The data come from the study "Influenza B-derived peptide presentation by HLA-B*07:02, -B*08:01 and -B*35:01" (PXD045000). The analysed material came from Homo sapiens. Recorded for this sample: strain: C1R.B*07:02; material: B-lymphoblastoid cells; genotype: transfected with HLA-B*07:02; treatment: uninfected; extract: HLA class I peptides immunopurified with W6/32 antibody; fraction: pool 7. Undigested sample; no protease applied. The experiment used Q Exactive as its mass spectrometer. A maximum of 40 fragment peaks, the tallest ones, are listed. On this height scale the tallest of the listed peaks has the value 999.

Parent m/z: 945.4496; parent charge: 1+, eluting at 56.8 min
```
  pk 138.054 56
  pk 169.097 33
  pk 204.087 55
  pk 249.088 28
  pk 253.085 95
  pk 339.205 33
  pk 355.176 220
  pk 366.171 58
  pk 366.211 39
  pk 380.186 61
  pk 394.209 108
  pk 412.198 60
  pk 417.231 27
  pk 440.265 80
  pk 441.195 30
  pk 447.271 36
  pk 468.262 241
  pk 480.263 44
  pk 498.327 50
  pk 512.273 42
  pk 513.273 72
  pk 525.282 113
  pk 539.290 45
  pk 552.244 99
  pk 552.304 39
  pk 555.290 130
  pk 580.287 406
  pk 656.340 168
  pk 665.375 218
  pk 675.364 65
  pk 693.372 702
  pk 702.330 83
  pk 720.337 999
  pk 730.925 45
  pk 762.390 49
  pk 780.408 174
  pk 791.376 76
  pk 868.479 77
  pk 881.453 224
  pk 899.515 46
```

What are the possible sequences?
1. GPAPAWLSM[Oxidation] [high]

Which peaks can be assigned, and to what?
mz,ion
253.085,y2
366.171,y3
552.244,y4
720.337,y6
791.376,y7
394.209,b5
580.287,b6
693.372,b7
780.408,b8
656.340,y6-CH4SO
702.330,y6-H2O
675.364,b7-H2O
762.390,b8-H2O
366.211,a5
665.375,a7
881.453,precursor-CH4SO
169.097,internal-PA
355.176,internal-PAW
468.262,internal-PAWL
555.290,internal-PAWLS

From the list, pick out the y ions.
y2, y3, y4, y6 and y7.

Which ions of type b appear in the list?
b5, b6, b7 and b8.

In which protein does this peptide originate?
FIGNL1-interacting regulator of recombination and mitosis (FIRRM, Q9NSG2), residues 825 to 833.